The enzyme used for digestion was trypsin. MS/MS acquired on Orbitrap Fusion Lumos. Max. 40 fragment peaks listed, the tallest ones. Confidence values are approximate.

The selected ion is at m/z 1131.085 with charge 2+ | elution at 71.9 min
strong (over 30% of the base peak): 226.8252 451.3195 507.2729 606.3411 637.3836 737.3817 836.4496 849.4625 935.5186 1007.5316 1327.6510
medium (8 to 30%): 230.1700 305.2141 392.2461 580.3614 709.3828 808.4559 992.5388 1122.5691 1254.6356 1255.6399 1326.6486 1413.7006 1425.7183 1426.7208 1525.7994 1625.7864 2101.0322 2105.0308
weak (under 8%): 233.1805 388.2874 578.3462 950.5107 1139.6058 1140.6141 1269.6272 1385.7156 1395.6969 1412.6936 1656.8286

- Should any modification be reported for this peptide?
  Yep: a TMTpro tag on the N-terminus and a TMTpro tag on K16.

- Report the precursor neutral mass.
  Multiplying (m/z − 1.00728) by 2 gives a neutral mass of 2260.155 Da.

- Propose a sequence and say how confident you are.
  [TMTpro]-SDVMVVGFDGTPDGEK[TMTpro]
Posterior probability: 99%

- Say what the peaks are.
  305.2141 → tag ion
392.2461 → b1
451.3195 → y1
507.2729 → b2
578.3462 → a3
580.3614 → y2
606.3411 → b3
637.3836 → y3
709.3828 → a4
737.3817 → b4
808.4559 → a5
836.4496 → b5
849.4625 → y5
935.5186 → b6
950.5107 → y6
992.5388 → b7
1007.5316 → y7
1122.5691 → y8
1139.6058 → b8
1140.6141 → b8 iso1
1254.6356 → b9
1255.6399 → b9 iso1
1269.6272 → y9
1326.6486 → y10
1327.6510 → y10 iso1
1412.6936 → b11
1413.7006 → b11 iso1
1425.7183 → y11
1426.7208 → y11 iso1

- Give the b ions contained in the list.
  b1, b2, b3, b4, b5, b6, b7, b8, b9 and b11.

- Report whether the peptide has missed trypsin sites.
  No missed sites.

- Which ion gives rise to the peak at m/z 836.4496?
  It is b5 at m/z 836.4496: the first 5 residues (SDVMV), charge 1+.

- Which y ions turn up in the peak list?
  y1, y2, y3, y5, y6, y7, y8, y9, y10 and y11.